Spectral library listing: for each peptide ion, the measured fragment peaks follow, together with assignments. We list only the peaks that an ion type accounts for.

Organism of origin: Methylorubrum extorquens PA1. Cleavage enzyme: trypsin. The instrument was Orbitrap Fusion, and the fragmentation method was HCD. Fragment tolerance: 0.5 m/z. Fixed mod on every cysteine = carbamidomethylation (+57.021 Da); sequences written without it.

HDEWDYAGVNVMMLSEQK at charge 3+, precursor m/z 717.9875
129.16 198 y1-H2O
136.24 532 Y immonium
147.07 201 y1
386.31 221 y3-H2O
491.25 340 y4
537.28 326 b9²⁺
604.40 712 y5
643.92 823 b11²⁺
735.43 741 y6
866.49 999 y7
867.47 238 y7 13C
917.39 487 b7
974.49 906 b8
975.45 280 b8 13C
1073.56 227 b9
1079.69 364 y9
1187.52 193 b10
Estimated probability: 0.99